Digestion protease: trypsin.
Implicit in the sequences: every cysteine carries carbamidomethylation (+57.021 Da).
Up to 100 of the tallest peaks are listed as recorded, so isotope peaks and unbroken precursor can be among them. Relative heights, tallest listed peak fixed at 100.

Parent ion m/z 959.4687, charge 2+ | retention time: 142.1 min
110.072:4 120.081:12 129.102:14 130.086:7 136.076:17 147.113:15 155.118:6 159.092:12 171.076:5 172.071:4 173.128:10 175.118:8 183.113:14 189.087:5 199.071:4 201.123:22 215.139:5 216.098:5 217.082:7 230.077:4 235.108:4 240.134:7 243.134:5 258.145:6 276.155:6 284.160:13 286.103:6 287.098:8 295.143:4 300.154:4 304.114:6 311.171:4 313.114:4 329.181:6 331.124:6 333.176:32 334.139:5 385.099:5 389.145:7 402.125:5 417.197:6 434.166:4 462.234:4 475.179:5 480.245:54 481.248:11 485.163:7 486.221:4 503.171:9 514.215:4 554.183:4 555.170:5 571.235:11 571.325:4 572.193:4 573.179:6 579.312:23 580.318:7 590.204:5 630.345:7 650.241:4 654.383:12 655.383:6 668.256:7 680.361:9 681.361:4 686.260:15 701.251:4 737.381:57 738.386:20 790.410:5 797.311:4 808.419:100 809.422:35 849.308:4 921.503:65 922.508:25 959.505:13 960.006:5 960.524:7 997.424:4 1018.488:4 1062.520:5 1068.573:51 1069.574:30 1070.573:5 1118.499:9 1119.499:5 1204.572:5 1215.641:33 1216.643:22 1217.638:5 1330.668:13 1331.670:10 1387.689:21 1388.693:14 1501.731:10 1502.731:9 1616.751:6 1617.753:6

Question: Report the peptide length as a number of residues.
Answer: It has 18 residues.

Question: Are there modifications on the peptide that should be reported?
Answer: Nope.

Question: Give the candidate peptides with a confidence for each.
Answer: VSTENGDFFIAGTVFGEK
Est. probability: 0.85
Could also be: VTSENGDFFIAGTVFGEK (confidence 0.15)

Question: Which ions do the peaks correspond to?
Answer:
  120.081 immonium F
  129.102 y1-H2O
  130.086 y1-NH3
  147.113 y1
  171.076 int ST-H2O
  172.071 int NG
  173.128 int TV-CO
  183.113 int TV-H2O
  189.087 int ST
  201.123 int TV
  258.145 y2-H2O
  276.155 y2
  287.098 int NGD
  295.143 int FF
  329.181 int AGTV
  333.176 y3
  334.139 int FGE
  417.197 b4
  434.166 int NGDF
  462.234 y4-H2O
  480.245 y4
  481.248 y4 13C
  514.215 b5-NH3
  571.235 b6-NH3
  579.312 y5
  580.318 y5 13C
  680.361 y6
  681.361 y6 13C
  686.260 b7-NH3
  737.381 y7
  738.386 y7 13C
  790.410 y8-H2O
  808.419 y8
  809.422 y8 13C
  921.503 y9
  922.508 y9 13C
  997.424 b9
  1068.573 y10
  1069.574 y10 13C
  1070.573 y10 13C2
  1215.641 y11
  1216.643 y11 13C
  1217.638 y11 13C2
  1330.668 y12
  1331.670 y12 13C
  1387.689 y13
  1388.693 y13 13C
  1501.731 y14
  1502.731 y14 13C

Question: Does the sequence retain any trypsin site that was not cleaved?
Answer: No missed sites.

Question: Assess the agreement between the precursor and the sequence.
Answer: m/z calculated: 959.4651. Resulting error: +3.8 ppm.

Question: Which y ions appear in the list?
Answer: y1, y2, y3, y4, y5, y6, y7, y8, y9, y10, y11, y12, y13 and y14.